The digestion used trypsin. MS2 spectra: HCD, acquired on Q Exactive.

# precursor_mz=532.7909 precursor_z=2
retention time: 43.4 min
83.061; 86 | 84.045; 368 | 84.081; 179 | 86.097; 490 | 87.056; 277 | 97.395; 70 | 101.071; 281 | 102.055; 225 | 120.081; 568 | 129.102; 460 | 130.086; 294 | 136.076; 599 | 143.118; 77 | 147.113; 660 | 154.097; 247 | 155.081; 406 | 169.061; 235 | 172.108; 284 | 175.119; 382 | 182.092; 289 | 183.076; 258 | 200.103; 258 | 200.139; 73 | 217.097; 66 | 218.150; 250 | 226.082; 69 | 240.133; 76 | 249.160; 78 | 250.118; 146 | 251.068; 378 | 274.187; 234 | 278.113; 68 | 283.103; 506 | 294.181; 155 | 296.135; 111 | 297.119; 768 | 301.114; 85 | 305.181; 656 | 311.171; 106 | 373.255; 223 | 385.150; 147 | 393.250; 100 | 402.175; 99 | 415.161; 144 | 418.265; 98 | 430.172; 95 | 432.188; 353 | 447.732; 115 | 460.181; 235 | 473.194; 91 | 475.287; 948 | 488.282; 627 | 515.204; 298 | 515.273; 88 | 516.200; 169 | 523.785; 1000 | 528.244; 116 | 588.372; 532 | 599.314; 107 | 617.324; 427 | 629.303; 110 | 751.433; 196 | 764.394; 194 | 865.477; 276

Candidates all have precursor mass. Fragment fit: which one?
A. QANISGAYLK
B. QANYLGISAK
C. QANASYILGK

B = QANYLGISAK.

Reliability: firm
Assignments:
84.045 → Imm-Q-17
84.081 → Imm-K-17
86.097 → Imm-L/I
87.056 → Imm-N
101.071 → a1
129.102 → y1-18
130.086 → y1-17
136.076 → Imm-Y
147.113 → y1
172.108 → a2
182.092 → b2-18
183.076 → b2-17
200.103 → b2
200.139 → y2-18
218.150 → y2
250.118 → internal NY-28
278.113 → internal NY
296.135 → b3-18
297.119 → b3-17
305.181 → y3
418.265 → y4
460.181 → b4-17
475.287 → y5
523.785 → precursor-18^2+
588.372 → y6
629.303 → b6-18
751.433 → y7
865.477 → y8